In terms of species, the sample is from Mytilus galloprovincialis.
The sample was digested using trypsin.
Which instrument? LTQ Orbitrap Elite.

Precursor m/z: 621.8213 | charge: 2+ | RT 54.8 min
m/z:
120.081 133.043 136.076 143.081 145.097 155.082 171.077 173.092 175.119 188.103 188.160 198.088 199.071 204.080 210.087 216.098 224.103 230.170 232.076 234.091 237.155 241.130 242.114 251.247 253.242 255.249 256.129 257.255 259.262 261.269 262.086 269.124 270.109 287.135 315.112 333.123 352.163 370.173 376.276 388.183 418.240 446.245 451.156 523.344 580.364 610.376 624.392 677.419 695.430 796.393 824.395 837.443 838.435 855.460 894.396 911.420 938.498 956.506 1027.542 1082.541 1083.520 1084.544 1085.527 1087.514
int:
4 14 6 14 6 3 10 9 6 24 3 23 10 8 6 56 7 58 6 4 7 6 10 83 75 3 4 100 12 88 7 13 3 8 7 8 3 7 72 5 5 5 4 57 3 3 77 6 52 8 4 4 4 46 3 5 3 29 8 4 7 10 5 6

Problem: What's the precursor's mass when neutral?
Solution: The calculation (m/z − 1.00728) × 2 returns 1241.628 Da.

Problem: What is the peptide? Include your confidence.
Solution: NTATC[+57.0215]ATFK[+229.1629]
Assignment confidence: 0.99

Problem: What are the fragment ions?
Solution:
| m/z | ion |
|---|---|
| 376.28 | y1 |
| 523.34 | y2 |
| 624.39 | y3 |
| 695.43 | y4 |
| 855.46 | y5 |
| 956.51 | y6 |
| 1027.54 | y7 |
| 216.10 | b2 |
| 287.14 | b3 |
| 388.18 | b4 |
| 677.42 | y4-H2O |
| 837.44 | y5-H2O |
| 838.44 | y5-NH3 |
| 938.50 | y6-H2O |
| 198.09 | b2-H2O |
| 199.07 | b2-NH3 |
| 269.12 | b3-H2O |
| 270.11 | b3-NH3 |
| 370.17 | b4-H2O |
| 188.10 | a2 |
| 145.10 | internal TA-CO |
| 155.08 | internal TA-H2O |
| 173.09 | internal TA |
| 204.08 | internal C[+57.0215]A-CO |
| 232.08 | internal C[+57.0215]A |
| 234.09 | internal TC[+57.0215]-CO |
| 262.09 | internal TC[+57.0215] |
| 315.11 | internal ATC[+57.0215]-H2O |
| 333.12 | internal ATC[+57.0215] |
| 120.08 | immonium F |
| 133.04 | immonium C(cam) |
| 230.17 | cleaved tag |

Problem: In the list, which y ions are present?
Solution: y1, y2, y3, y4, y5, y6 and y7.